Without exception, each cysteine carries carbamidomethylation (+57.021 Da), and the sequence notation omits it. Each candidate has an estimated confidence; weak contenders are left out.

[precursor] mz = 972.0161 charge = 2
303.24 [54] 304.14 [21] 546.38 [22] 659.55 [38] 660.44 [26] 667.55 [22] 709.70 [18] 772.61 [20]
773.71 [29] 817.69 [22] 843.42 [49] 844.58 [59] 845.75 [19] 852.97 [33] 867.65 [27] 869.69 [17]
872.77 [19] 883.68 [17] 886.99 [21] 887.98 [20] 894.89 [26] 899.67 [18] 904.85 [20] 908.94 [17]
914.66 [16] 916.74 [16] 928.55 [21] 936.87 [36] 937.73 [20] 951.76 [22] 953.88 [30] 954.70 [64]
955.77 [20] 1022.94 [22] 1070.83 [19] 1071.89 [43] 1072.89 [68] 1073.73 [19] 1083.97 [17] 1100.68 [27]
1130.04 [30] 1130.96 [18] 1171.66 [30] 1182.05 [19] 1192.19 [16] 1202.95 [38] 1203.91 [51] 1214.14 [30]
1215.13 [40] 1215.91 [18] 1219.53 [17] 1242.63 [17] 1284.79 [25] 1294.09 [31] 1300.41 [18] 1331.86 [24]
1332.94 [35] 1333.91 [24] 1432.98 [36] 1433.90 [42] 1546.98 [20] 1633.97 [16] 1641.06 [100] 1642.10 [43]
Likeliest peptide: APAASLTEMVEAILKDQR - firm
Explained intensity: 35%
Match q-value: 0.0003
Neutral mass: 1942.018 Da
Residues the ladder does not order: P2-S5, V10-E11, K15-D16, Q17-R18
Labelled peaks: [(303.24, "y2"), (546.38, "y4"), (659.55, "y5"), (772.61, "y6"), (843.42, "y7"), (1071.89, "y9"), (1202.95, "y10"), (1331.86, "y11"), (1432.98, "y12"), (773.71, "y13 2+"), (936.87, "y17 2+"), (872.77, "b9"), (1100.68, "b11"), (1171.66, "b12"), (1284.79, "b13"), (1641.06, "b16"), (1642.10, "b16 isotope")]

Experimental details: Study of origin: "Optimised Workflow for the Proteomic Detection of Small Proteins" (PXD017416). The sample under study is from Bacillus subtilis subsp. subtilis str. 168. Sample conditions: strain: 168 trp+; material: cells (intracellular proteins); extract: Arg-C digest; method: LTQ Orbitrap Elite, CID. Method used for fragmentation: CID. Low-resolution MS/MS; allow 0.5 m/z on fragment masses.